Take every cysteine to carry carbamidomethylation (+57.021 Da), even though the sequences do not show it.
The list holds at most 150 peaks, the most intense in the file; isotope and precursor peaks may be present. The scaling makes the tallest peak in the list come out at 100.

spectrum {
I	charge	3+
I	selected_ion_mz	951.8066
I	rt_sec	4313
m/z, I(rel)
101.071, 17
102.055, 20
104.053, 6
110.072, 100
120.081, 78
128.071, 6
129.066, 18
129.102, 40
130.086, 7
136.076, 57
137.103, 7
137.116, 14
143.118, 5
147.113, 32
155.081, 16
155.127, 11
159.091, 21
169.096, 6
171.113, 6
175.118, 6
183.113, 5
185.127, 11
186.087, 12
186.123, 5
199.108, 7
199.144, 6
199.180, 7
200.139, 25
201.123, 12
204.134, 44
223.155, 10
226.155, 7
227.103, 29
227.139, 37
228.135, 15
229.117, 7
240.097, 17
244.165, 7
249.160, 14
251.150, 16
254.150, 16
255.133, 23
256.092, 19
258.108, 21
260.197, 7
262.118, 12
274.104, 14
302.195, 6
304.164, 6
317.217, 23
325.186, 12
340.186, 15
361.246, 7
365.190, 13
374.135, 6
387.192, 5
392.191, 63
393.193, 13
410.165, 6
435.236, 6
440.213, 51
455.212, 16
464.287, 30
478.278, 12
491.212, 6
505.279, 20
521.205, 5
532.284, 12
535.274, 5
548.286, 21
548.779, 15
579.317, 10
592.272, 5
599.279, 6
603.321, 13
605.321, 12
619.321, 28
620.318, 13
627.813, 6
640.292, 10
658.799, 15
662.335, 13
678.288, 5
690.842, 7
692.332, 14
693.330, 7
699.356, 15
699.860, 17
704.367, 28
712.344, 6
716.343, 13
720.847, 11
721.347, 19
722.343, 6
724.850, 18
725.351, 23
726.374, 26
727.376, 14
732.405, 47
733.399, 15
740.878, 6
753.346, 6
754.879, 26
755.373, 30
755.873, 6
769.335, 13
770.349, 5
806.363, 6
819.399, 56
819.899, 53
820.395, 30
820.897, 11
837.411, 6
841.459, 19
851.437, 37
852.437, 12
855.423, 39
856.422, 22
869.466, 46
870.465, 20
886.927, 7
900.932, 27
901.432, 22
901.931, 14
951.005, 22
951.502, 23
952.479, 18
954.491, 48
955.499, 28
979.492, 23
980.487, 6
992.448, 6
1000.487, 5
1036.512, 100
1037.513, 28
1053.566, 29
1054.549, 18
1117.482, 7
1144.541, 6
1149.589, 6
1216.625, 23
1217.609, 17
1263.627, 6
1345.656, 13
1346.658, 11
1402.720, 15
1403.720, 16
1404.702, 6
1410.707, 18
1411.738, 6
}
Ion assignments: Imm-Q (101.071) | Imm-E (102.055) | Imm-H (110.072) | Imm-F (120.081) | y1-H2O+ (129.102) | y1-NH3+ (130.086) | Imm-Y (136.076) | int LG-CO (143.118) | y1+ (147.113) | int LG (171.113) | int GQ (186.087) | y2-H2O+ (186.123) | int PE-CO (199.108) | int VV (199.144) | int IN-CO (200.139) | int LD-CO (201.123) | y2+ (204.134) | int HI-CO (223.155) | int PE (227.103) | a2+ (227.139) | int IN (228.135) | int LD (229.117) | int QE-H2O (240.097) | int HI (251.150) | b2+ (255.133) | int QE (258.108) | y3+ (317.217) | int PEL (340.186) | int HIN (365.190) | b3+ (392.191) | b3+ isotope (393.193) | b7++ (435.236) | int PELD (455.212) | y4+ (464.287) | int HINL (478.278) | int VEFD (491.212) | b4+ (505.279) | b9++ (548.286) | y5+ (579.317) | b5+ (619.321) | int PELDGQ (640.292) | b11++ (662.335) | b12++ (690.842) | y6+ (726.374) | y6+ isotope (727.376) | b6+ (732.405) | b13++ (754.879) | b14++ (819.399) | b14++ isotope (819.899) | b14++ 2nd isotope (820.395) | b14++ 3rd isotope (820.897) | y7-H2O+ (837.411) | b7-H2O+ (851.437) | b7-H2O+ isotope (852.437) | y7+ (855.423) | y7+ isotope (856.422) | b7+ (869.466) | b7+ isotope (870.465) | b15++ (900.932) | b15++ isotope (901.432) | b15++ 2nd isotope (901.931) | y8+ (954.491) | y8+ isotope (955.499) | y9+ (1053.566) | y10+ (1216.625) | y11+ (1345.656) | y11+ isotope (1346.658)
Best hit: [+26.0157]-VEHINLHPELDGQEYVVEFDFLGK, strong, 90%
Mods: an acetaldehyde adduct on the N-terminus; Explained intensity: 60%; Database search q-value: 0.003; Protein's organism: Homo sapiens; Order taken from the database: V1-E2, P8-E9, L10-D11

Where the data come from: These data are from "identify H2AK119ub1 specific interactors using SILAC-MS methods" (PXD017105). Origin (species): Homo sapiens. Protease: trypsin. Fragment spectra were generated by HCD and measured on Q Exactive.